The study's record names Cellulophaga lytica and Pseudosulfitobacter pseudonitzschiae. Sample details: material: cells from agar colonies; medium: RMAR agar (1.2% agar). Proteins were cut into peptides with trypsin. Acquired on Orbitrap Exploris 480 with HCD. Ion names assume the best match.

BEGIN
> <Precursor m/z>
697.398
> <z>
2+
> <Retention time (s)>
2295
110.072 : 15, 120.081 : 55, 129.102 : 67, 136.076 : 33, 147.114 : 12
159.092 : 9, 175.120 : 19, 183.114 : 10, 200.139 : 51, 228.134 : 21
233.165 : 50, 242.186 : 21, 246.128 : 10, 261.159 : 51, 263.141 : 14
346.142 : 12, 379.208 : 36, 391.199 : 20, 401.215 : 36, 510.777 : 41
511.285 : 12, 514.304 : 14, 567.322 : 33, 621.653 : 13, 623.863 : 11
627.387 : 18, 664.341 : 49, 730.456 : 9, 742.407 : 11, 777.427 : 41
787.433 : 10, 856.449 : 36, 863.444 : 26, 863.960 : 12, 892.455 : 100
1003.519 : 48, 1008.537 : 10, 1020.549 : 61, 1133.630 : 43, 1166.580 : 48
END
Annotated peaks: y1 (175.120), y3 (379.208), y6 (664.341), y7 (777.427), y8 (892.455), y9 (1020.549), y9++ (510.777), y10 (1133.630), y10++ (567.322), y11++ (623.863), b2 (261.159), b6 (730.456), y9-NH3 (1003.519), a2 (233.165), internal-LK (242.186), Imm-F (120.081)
Top hit: FLLKDIGLDGFR, confident, 99%
Modified residues: none
Formula: C66H104N16O17
Calculated monoisotopic mass: 1392.7765 Da
Share of listed intensity explained: 56%
Bond coverage: 8 of 11
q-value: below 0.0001
Neutral mass: 1392.781 Da